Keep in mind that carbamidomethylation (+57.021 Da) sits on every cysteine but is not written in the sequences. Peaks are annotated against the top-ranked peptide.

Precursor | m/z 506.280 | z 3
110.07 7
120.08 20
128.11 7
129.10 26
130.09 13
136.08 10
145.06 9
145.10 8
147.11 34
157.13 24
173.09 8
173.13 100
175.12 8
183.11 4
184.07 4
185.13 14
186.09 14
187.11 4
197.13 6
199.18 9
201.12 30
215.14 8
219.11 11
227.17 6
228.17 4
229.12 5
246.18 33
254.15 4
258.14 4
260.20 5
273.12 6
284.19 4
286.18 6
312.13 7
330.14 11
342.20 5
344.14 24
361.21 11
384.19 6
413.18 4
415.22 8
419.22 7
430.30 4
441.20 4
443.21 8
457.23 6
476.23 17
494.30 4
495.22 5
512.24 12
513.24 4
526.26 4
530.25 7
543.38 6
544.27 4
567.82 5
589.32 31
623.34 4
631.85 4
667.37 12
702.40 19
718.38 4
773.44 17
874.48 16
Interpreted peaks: 173.13 [a_2] | 147.11 [y_1] | 246.18 [y_2] | 589.32 [y_5] | 201.12 [b_2] | 129.10 [y_1-H2O] | 344.14 [internal-LDD] | 157.13 [internal-AL-CO] | 702.40 [y_6] | 773.44 [y_7] | 476.23 [y_4] | 874.48 [y_8] | 185.13 [internal-AL] | 186.09 [internal-GQ] | 130.09 [y_1-NH3] | 512.24 [b_6-H2O] | 361.21 [y_3] | 330.14 [internal-GSGQ] | 199.18 [internal-LL-CO] | 145.06 [internal-GS] | 173.09 [internal-TA] | 145.10 [internal-TA-CO] | 443.21 [internal-LDDV] | 215.14 [internal-IT] | 530.25 [b_6] | 286.18 [internal-ITA] | 273.12 [internal-SGQ] | 197.13 [internal-IT-H2O] | 457.23 [internal-LLDD] | 384.19 [b_5-H2O] | 227.17 [internal-LL] | 229.12 [internal-LD] | 342.20 [internal-LLD] | 258.14 [b_3] | 228.17 [y_2-H2O] | 183.11 [b_2-H2O]
Suggested sequence: TVGSGQITALLDDVK (weak, 50%) / TVGSGQITAILDDVK (weak, 50%)
The sequence fits with Ile and with Leu.
Observed mass: 1515.818 Da

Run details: Digestion: trypsin. These spectra were measured on Q Exactive HF.